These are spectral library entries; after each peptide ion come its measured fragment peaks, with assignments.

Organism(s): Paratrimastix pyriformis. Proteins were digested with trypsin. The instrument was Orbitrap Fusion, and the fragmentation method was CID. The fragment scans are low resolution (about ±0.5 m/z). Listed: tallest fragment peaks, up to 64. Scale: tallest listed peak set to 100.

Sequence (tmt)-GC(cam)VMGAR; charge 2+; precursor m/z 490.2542
m_z:158.19, rel:17, assignment:y1-17; m_z:175.14, rel:32, assignment:y1; m_z:186.09, rel:3
m_z:229.25, rel:8, assignment:y2-17; m_z:230.24, rel:16; m_z:259.79, rel:5
m_z:268.10, rel:3; m_z:286.19, rel:21, assignment:y3-17; m_z:287.20, rel:7, assignment:b1
m_z:303.19, rel:8, assignment:y3; m_z:339.15, rel:6; m_z:367.56, rel:23
m_z:403.20, rel:6; m_z:417.20, rel:11, assignment:y4-17; m_z:419.18, rel:5, assignment:a2
m_z:434.27, rel:10, assignment:y4; m_z:435.61, rel:2; m_z:444.06, rel:3
m_z:444.76, rel:16; m_z:445.71, rel:2; m_z:447.26, rel:18, assignment:b2
m_z:451.00, rel:4; m_z:452.02, rel:2; m_z:455.19, rel:3
m_z:458.22, rel:15; m_z:459.37, rel:9; m_z:460.26, rel:2
m_z:461.20, rel:3; m_z:463.97, rel:2; m_z:467.43, rel:4
m_z:469.29, rel:20; m_z:470.31, rel:3; m_z:472.53, rel:4
m_z:481.33, rel:55, assignment:p-18(2+); m_z:484.15, rel:3; m_z:518.27, rel:11, assignment:a3
m_z:526.88, rel:2; m_z:533.35, rel:9, assignment:y5; m_z:546.35, rel:48, assignment:b3
m_z:610.82, rel:3; m_z:613.30, rel:6; m_z:645.21, rel:2
m_z:649.20, rel:8; m_z:677.35, rel:64, assignment:b4; m_z:693.38, rel:10, assignment:y6
m_z:694.65, rel:2; m_z:734.37, rel:57, assignment:b5; m_z:750.28, rel:25
m_z:751.45, rel:2; m_z:752.47, rel:2; m_z:777.32, rel:17
m_z:778.26, rel:3; m_z:804.54, rel:4; m_z:805.45, rel:78, assignment:b6
m_z:806.66, rel:3; m_z:807.37, rel:7; m_z:808.37, rel:3
m_z:821.36, rel:16; m_z:822.35, rel:20; m_z:823.33, rel:19
m_z:824.29, rel:60; m_z:825.38, rel:100; m_z:826.79, rel:6
m_z:853.57, rel:2
Certainty: very high, 99%

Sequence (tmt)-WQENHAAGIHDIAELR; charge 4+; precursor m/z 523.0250
m_z:201.22, rel:4; m_z:230.09, rel:9; m_z:288.32, rel:34, assignment:y2
m_z:314.29, rel:6; m_z:356.19, rel:5; m_z:363.71, rel:24
m_z:412.67, rel:5; m_z:418.45, rel:5; m_z:419.80, rel:6
m_z:420.43, rel:37; m_z:421.59, rel:8; m_z:427.47, rel:16, assignment:y7(2+)
m_z:429.31, rel:4; m_z:435.15, rel:11, assignment:y12(3+); m_z:440.57, rel:5
m_z:448.82, rel:51; m_z:449.63, rel:8; m_z:452.81, rel:6
m_z:453.56, rel:7; m_z:458.79, rel:26; m_z:462.65, rel:12
m_z:463.36, rel:8; m_z:472.94, rel:13; m_z:473.63, rel:7
m_z:484.19, rel:24, assignment:y8(2+); m_z:488.30, rel:28, assignment:y4; m_z:489.45, rel:12, assignment:y4 13C
m_z:491.47, rel:22; m_z:497.12, rel:100, assignment:b11(3+); m_z:498.51, rel:21, assignment:b6(2+)
m_z:500.27, rel:17; m_z:511.76, rel:17; m_z:513.97, rel:6
m_z:514.77, rel:8; m_z:517.24, rel:19; m_z:533.92, rel:8, assignment:b7(2+)
m_z:534.88, rel:22, assignment:b12(3+); m_z:544.18, rel:4; m_z:547.89, rel:11, assignment:y10(2+)
m_z:548.77, rel:5; m_z:553.83, rel:6; m_z:558.36, rel:14
m_z:562.55, rel:22, assignment:b8(2+); m_z:583.53, rel:36, assignment:y11(2+); m_z:591.97, rel:7
m_z:596.01, rel:24; m_z:601.60, rel:83, assignment:y5; m_z:605.08, rel:15
m_z:618.86, rel:20, assignment:b9(2+); m_z:619.50, rel:7; m_z:627.38, rel:12
m_z:652.37, rel:4; m_z:654.34, rel:4; m_z:669.95, rel:30
m_z:672.36, rel:12; m_z:673.51, rel:22, assignment:b3; m_z:711.40, rel:15
m_z:712.62, rel:4; m_z:716.34, rel:27, assignment:y6; m_z:717.47, rel:7, assignment:y6 13C
m_z:726.46, rel:25; m_z:729.39, rel:26; m_z:787.31, rel:8, assignment:b4
m_z:839.56, rel:5
Certainty: very high, 99%

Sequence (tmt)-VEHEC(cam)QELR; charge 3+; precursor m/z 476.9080
m_z:175.16, rel:16, assignment:y1; m_z:244.21, rel:3; m_z:248.30, rel:4
m_z:249.71, rel:4; m_z:258.29, rel:4; m_z:271.20, rel:4, assignment:y2-17
m_z:272.17, rel:9; m_z:284.35, rel:8; m_z:288.29, rel:68, assignment:y2
m_z:289.33, rel:13; m_z:298.25, rel:46, assignment:b3(2+); m_z:298.99, rel:5
m_z:329.33, rel:4, assignment:b1; m_z:344.90, rel:5; m_z:348.94, rel:9
m_z:362.87, rel:51, assignment:b4(2+); m_z:400.23, rel:9, assignment:y3-17; m_z:405.57, rel:3
m_z:408.65, rel:4; m_z:414.57, rel:3; m_z:417.41, rel:19, assignment:y3
m_z:418.34, rel:10; m_z:428.86, rel:10; m_z:441.11, rel:5
m_z:442.96, rel:23, assignment:b5(2+); m_z:445.05, rel:34; m_z:446.54, rel:13
m_z:452.06, rel:6; m_z:456.03, rel:13; m_z:457.11, rel:8
m_z:458.33, rel:53, assignment:b2; m_z:459.26, rel:18, assignment:b2 13C; m_z:460.36, rel:4
m_z:461.20, rel:10; m_z:465.14, rel:9; m_z:465.99, rel:8
m_z:467.79, rel:7; m_z:468.54, rel:7; m_z:470.38, rel:6
m_z:471.14, rel:62, assignment:p-18(3+); m_z:472.25, rel:4; m_z:492.95, rel:6
m_z:498.43, rel:3; m_z:506.89, rel:24, assignment:b6(2+); m_z:512.15, rel:4
m_z:528.39, rel:7; m_z:529.24, rel:5; m_z:545.32, rel:23, assignment:y4
m_z:546.25, rel:4, assignment:y4 13C; m_z:557.22, rel:8; m_z:557.85, rel:7
m_z:562.49, rel:13, assignment:b7-18(2+); m_z:567.30, rel:5, assignment:a3; m_z:571.33, rel:100, assignment:b7(2+)
m_z:595.34, rel:53, assignment:b3; m_z:596.43, rel:10, assignment:b3 13C; m_z:627.98, rel:13, assignment:b8(2+)
m_z:636.01, rel:11; m_z:637.11, rel:6; m_z:705.40, rel:46, assignment:y5
m_z:706.47, rel:11, assignment:y5 13C; m_z:724.29, rel:7; m_z:834.35, rel:18, assignment:y6
m_z:835.38, rel:7, assignment:y6 13C
Certainty: very high, 99%

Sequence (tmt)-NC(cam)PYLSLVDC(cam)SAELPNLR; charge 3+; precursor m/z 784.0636
m_z:376.27, rel:11; m_z:429.19, rel:7; m_z:457.24, rel:8
m_z:499.35, rel:100, assignment:y4; m_z:500.33, rel:44, assignment:y4 13C; m_z:504.42, rel:6, assignment:b2
m_z:528.50, rel:6; m_z:530.61, rel:22, assignment:y9(2+); m_z:563.18, rel:14
m_z:587.95, rel:6, assignment:y10(2+); m_z:589.11, rel:27; m_z:599.33, rel:13
m_z:612.33, rel:34, assignment:y5; m_z:613.39, rel:15, assignment:y5 13C; m_z:646.10, rel:9
m_z:647.28, rel:7; m_z:654.88, rel:6; m_z:659.41, rel:7
m_z:724.41, rel:13, assignment:y6-17; m_z:725.35, rel:9; m_z:726.28, rel:6
m_z:727.02, rel:6; m_z:741.48, rel:28, assignment:y6; m_z:747.22, rel:5
m_z:748.22, rel:7; m_z:749.01, rel:6; m_z:761.38, rel:5
m_z:763.16, rel:6; m_z:764.41, rel:9, assignment:b4; m_z:766.69, rel:8
m_z:769.98, rel:12, assignment:b11(2+); m_z:773.03, rel:25; m_z:775.35, rel:9
m_z:796.27, rel:11; m_z:796.95, rel:15; m_z:799.70, rel:6
m_z:805.52, rel:7, assignment:b12(2+); m_z:812.49, rel:7, assignment:y7; m_z:815.84, rel:5
m_z:862.47, rel:6; m_z:869.83, rel:40, assignment:b13(2+); m_z:870.45, rel:36
m_z:872.17, rel:6; m_z:877.46, rel:19, assignment:b5; m_z:886.46, rel:5
m_z:899.63, rel:8, assignment:y8; m_z:918.48, rel:7; m_z:926.86, rel:91, assignment:b14(2+)
m_z:946.45, rel:6, assignment:b6-18; m_z:965.45, rel:8; m_z:966.47, rel:7
m_z:968.65, rel:10; m_z:975.41, rel:9, assignment:b15(2+); m_z:976.61, rel:11
m_z:1022.98, rel:6; m_z:1031.99, rel:10, assignment:b16(2+); m_z:1052.88, rel:6
m_z:1077.63, rel:8, assignment:b7; m_z:1078.94, rel:12; m_z:1088.95, rel:16, assignment:b17(2+)
m_z:1110.83, rel:7; m_z:1176.80, rel:24, assignment:b8; m_z:1177.73, rel:14, assignment:b8 13C
m_z:1235.83, rel:6
Certainty: very high, 99%

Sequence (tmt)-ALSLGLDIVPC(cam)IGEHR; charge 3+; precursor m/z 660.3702
m_z:258.13, rel:2; m_z:286.20, rel:3; m_z:312.30, rel:3, assignment:y2
m_z:371.22, rel:1; m_z:392.84, rel:9, assignment:b6(2+); m_z:399.21, rel:1
m_z:414.25, rel:2; m_z:425.91, rel:1; m_z:434.73, rel:36, assignment:y7(2+)
m_z:435.44, rel:2; m_z:441.20, rel:2, assignment:y3; m_z:450.24, rel:9, assignment:y12-18(3+) or b7(2+)
m_z:456.61, rel:1; m_z:484.28, rel:7, assignment:y8(2+); m_z:492.85, rel:2
m_z:498.22, rel:6, assignment:y4; m_z:499.56, rel:1; m_z:501.31, rel:2
m_z:505.92, rel:1; m_z:506.85, rel:21, assignment:b8(2+); m_z:507.65, rel:1
m_z:540.76, rel:3, assignment:y9(2+); m_z:542.11, rel:1; m_z:556.34, rel:9, assignment:b9(2+)
m_z:557.22, rel:3; m_z:598.23, rel:2; m_z:611.31, rel:4, assignment:y5
m_z:614.41, rel:4, assignment:b4; m_z:651.85, rel:1; m_z:671.46, rel:8, assignment:b5
m_z:767.38, rel:1; m_z:771.31, rel:5, assignment:y6; m_z:784.47, rel:4, assignment:b6
m_z:794.31, rel:2; m_z:820.85, rel:2; m_z:868.56, rel:100, assignment:y7
m_z:898.43, rel:1; m_z:899.65, rel:45, assignment:b7; m_z:903.16, rel:2, assignment:b15(2+)
m_z:967.52, rel:7, assignment:y8; m_z:1011.89, rel:1; m_z:1012.87, rel:16, assignment:b8
m_z:1080.67, rel:1; m_z:1111.91, rel:20, assignment:b9
Certainty: very high, 99%